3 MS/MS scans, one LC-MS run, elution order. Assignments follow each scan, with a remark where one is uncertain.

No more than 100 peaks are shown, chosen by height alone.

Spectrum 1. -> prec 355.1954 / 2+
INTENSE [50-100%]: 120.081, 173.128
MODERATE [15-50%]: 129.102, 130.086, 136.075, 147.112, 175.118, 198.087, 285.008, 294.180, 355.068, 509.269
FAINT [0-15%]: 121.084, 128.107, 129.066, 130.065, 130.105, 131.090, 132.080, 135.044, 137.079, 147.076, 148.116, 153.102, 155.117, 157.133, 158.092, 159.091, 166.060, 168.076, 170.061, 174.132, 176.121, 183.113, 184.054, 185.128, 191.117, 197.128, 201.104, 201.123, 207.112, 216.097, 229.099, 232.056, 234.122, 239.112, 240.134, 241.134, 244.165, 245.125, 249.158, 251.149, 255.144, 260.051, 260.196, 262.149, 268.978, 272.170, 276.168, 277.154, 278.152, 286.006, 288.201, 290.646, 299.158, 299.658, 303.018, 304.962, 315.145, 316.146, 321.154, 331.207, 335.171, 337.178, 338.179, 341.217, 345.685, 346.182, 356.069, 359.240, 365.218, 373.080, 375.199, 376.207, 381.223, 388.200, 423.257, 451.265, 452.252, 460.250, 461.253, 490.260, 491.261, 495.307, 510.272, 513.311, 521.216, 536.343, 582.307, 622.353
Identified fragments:
mz,ion
120.08,immonium F
121.08,immonium F 13C
129.10,y1-18
130.09,y1-17
130.11,y1-18 13C
131.09,y1-17 13C
147.11,y1
148.12,y1 13C
173.13,a2
174.13,a2 13C
183.11,b2-18
198.09,internal-GSA-18
201.12,b2
216.10,internal-GSA
240.13,b3-18
276.17,y2-18
277.15,y2-17
294.18,y2
365.22,y3
452.25,y4
491.26,y5-18
509.27,y5
510.27,y5 13C
622.35,y6
Candidate peptides:
1) SLGSAFK - high, 99%
From protein: A kinase anchor protein 11 (Akap11, E9Q777)
Residues the ladder does not order: none

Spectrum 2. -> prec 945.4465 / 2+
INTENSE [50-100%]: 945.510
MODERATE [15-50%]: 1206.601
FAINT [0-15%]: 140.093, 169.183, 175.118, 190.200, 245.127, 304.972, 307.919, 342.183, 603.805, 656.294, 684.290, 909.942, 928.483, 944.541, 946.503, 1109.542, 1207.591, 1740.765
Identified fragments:
mz,ion
175.12,y1
245.13,internal-PF
603.81,y9^2
656.29,a7
684.29,b7
1109.54,y8
1206.60,y9
Candidate peptides:
1) TDASTAHPPFYYNIHR - low, 60%
2) something else - low, 40%

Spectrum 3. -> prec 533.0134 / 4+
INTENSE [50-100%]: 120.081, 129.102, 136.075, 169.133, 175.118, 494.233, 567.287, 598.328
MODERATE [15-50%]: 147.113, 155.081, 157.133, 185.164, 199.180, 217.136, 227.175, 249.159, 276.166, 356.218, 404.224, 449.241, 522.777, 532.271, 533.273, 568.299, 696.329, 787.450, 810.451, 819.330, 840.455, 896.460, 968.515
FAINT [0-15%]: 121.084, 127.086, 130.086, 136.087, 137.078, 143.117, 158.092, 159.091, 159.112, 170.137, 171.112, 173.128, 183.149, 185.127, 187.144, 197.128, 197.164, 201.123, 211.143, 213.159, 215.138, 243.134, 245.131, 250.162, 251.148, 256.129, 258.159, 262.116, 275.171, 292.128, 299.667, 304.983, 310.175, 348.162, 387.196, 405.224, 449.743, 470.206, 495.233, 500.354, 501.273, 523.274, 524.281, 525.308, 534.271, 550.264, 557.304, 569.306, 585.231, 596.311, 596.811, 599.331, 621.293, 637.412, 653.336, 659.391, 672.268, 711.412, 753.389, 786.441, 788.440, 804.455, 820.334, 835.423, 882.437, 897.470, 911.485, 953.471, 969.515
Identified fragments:
mz,ion
120.08,immonium F
121.08,immonium F 13C
136.08,immonium Y
137.08,immonium Y 13C
158.09,y1-17
175.12,y1
258.16,y2-18
276.17,y2
387.20,y3-17
404.22,y3
405.22,y3 13C
449.24,b8^2
449.74,b8^2 13C
522.78,b9^2
523.27,b9^2 13C
550.26,y4-17
567.29,y4
596.31,b10^2
653.34,b11^2
696.33,y5
Candidate peptides:
1) KLEASRPDFFNQEYQTR - high, 99%
From protein: Cytosolic iron-sulfur assembly component 3 (Ciao3, Q7TMW6)
Residues the ladder does not order: K1-D8
Looks chimeric with: LLEIPPQTR/2 at m/z 533.81, with b2 227.18, b3 356.22, y4 501.27, y5 598.33, y6 711.41, y7 840.46

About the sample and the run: This sample is of Mus musculus origin. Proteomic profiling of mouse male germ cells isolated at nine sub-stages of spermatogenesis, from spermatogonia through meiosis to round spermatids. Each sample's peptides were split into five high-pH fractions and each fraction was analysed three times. The sample: material: male germ cells; fraction: fraction 3. The digestion used trypsin. Instrument: Q Exactive HF (fragmentation by HCD).